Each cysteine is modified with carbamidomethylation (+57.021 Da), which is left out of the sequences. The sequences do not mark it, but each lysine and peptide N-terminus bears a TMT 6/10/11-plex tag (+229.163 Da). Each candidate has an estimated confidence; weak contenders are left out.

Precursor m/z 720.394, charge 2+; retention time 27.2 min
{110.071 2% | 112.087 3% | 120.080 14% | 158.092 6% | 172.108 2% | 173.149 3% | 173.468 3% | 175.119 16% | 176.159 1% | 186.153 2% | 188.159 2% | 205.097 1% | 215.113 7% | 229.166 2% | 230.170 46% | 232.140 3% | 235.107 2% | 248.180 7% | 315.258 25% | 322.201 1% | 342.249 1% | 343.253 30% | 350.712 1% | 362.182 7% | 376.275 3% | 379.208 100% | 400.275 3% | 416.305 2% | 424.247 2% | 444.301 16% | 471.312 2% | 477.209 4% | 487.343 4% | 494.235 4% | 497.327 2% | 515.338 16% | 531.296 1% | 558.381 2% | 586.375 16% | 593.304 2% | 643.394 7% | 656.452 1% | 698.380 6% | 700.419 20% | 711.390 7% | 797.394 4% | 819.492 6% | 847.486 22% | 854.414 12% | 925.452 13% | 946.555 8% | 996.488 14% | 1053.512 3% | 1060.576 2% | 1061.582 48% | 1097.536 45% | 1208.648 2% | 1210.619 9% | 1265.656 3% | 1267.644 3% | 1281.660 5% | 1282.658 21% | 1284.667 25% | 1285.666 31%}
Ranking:
1) ITAAGGFVDFGR, 0.99
Modifications: only the fixed ones; Elemental formula: C63[13C]4H103N16[15N]O18; Cleavages seen: 11 of 11; From protein: Protein phosphatase 2C homolog 2 (CTHT_0050940, G0SD91); Location: 174-185; Protein's organism: Chaetomium thermophilum; Measured neutral mass: 1438.773 Da
Matched peaks:
Imm-R-NH3: 112.087
Imm-F: 120.080
y1-NH3: 158.092
y1: 175.119
int. GF: 205.097
y2-NH3: 215.113
intact tag: 230.170
y2: 232.140
a1: 315.258
b1: 343.253
y3-NH3: 362.182
y3: 379.208
a2: 416.305
b2: 444.301
y4-NH3: 477.209
a3: 487.343
y4: 494.235
b3-H2O: 497.327
b3: 515.338
a4: 558.381
b4: 586.375
y5: 593.304
b5: 643.394
b6: 700.419
prec-H2O²⁺: 711.390
y7: 797.394
a7: 819.492
b7: 847.486
y8: 854.414
y9: 925.452
b8: 946.555
y10: 996.488
b9: 1061.582
y11: 1097.536
b10: 1208.648

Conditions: Sample source (organism): Thermochaetoides thermophila. Sample details: strain: CGMCC 3.17990; material: mycelium; medium: CCM medium; time: 3 days growth; temperature: 30, 50 and 55 °C mixed in one TMT set; fraction: 18. Protease used: trypsin. Acquisition: HCD on Q Exactive Plus.